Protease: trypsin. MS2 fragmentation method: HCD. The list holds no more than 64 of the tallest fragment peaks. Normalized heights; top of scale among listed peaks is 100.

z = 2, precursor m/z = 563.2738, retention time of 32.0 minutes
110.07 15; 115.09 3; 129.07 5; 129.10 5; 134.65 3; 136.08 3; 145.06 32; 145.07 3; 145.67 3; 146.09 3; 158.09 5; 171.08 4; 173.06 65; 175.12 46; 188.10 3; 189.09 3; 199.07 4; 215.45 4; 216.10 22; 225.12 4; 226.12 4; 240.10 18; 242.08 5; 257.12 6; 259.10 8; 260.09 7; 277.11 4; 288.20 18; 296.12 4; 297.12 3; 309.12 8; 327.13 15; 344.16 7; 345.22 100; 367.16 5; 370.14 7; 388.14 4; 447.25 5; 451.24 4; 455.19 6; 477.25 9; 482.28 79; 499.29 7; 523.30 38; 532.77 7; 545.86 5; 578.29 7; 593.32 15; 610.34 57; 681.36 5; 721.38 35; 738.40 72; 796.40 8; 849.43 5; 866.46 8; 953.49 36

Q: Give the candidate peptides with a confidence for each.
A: (carb)-ESQQQHGLR (very high)

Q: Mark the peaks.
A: H immonium at 110.07, a1 at 145.06, y1-17 at 158.09, b1 at 173.06, y1 at 175.12, internal SQ at 216.10, b2-18 at 242.08, internal QQ at 257.12, b2 at 260.09, y2 at 288.20, internal SQQ at 344.16, y3 at 345.22, b3-18 at 370.14, y8^2 at 477.25, y4 at 482.28, y5-17 at 593.32, y5 at 610.34, y6-17 at 721.38, y6 at 738.40, y7-17 at 849.43, y7 at 866.46, y8 at 953.49

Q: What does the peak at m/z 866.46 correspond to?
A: m/z 866.46, ion y7, the last 7 residues (QQQHGLR), charge 1+.

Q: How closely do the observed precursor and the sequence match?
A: Against the calculated m/z of 563.2734, the error is +0.7 ppm.